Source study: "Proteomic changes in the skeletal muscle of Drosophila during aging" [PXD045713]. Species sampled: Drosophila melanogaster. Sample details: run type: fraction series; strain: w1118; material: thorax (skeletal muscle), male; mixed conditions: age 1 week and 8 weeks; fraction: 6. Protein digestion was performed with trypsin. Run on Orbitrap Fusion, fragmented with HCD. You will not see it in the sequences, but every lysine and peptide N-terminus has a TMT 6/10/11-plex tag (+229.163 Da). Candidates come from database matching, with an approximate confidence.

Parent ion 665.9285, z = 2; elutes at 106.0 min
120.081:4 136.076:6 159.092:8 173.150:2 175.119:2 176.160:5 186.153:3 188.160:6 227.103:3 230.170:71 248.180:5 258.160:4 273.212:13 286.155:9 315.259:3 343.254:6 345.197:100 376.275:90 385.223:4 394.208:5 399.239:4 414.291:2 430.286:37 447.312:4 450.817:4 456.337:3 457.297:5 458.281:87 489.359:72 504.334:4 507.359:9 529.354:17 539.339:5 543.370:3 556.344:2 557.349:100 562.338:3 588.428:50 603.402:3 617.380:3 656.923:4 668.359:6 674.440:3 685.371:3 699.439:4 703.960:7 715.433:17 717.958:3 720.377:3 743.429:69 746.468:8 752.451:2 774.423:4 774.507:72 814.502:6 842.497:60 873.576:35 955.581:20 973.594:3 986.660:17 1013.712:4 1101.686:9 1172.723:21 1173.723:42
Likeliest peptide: DIVWVIK 99%
Elemental formula: C59[13C]8H109N11[15N]2O14
Intensity explained: 81%
Bond coverage: 6 of 6
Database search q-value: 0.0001
Source protein: Dihydroorotate dehydrogenase (quinone), mitochondrial (Dhod, P32748)
Taxon: Drosophila melanogaster
Assigned peaks: 376.275 y1, 489.359 y2, 588.428 y3, 774.507 y4, 873.576 y5, 986.660 y6, 345.197 b1, 458.281 b2, 557.349 b3, 743.429 b4, 842.497 b5, 955.581 b6, 539.339 b3-H2O, 430.286 a2, 529.354 a3, 715.433 a4, 814.502 a5, 656.923 parent-H2O++, 258.160 internal VW-CO, 286.155 internal VW, 385.223 internal VWV, 399.239 internal IVW, 159.092 imm. W, 230.170 tag ion